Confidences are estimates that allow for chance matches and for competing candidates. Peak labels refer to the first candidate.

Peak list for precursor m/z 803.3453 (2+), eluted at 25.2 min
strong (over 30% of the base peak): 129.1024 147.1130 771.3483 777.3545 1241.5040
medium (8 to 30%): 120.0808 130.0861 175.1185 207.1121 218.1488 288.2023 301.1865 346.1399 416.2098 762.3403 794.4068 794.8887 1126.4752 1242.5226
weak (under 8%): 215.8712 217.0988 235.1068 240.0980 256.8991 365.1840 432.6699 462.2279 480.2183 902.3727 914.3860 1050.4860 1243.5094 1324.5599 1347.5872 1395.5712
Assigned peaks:
120.0808,immonium F
129.1024,y1-H2O
130.0861,y1-NH3
147.1130,y1
207.1121,a2
217.0988,b2-H2O
218.1488,y2
235.1068,b2
301.1865,y3-CH4SO
346.1399,b3-H2O
365.1840,y3
416.2098,y4-CH4SO
771.3483,parent-CH4SO++
1050.4860,y9-CH4SO
1126.4752,b9
1241.5040,b10
1395.5712,b12-CH4SO
Best hit: FSEQAERYDDM[Oxidation]AK 99%
Mods: oxidation on M11
Formula: C67H100N18O26S
Share of listed intensity explained: 65%
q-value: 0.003
Precursor neutral mass: 1604.676 Da
Order taken from the database: F1-S2, E3-D9

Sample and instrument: In terms of species, the sample is from Dreissena polymorpha. Digestion enzyme: trypsin. Instrument of acquisition: Q Exactive.